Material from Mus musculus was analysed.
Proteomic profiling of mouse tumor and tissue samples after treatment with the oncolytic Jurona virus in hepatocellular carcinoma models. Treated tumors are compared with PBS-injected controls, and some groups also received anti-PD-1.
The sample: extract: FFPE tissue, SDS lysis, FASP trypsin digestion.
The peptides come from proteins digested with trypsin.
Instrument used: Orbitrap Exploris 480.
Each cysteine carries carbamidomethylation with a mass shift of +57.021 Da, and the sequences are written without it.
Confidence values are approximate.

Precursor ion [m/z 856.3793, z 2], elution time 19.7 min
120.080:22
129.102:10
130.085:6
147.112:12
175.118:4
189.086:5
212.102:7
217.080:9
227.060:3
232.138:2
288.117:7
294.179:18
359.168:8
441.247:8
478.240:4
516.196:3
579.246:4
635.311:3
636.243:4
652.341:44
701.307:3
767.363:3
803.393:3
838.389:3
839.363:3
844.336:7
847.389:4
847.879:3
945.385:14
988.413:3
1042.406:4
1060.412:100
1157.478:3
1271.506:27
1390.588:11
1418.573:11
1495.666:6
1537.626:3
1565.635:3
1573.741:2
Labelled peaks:
y1-H2O: 129.10
y1-NH3: 130.09
y1: 147.11
a2: 217.08
y6-NH3: 635.31
y6: 652.34
parent-H2O++: 847.39
parent-NH3++: 847.88
b10-H2O: 1042.41
b10: 1060.41
b15: 1565.64
Likeliest peptide: (ac)-SDSGPQLDSMGSLTM(ox)K, 55%; else something else, 45%
Neutral mass: 1710.744 Da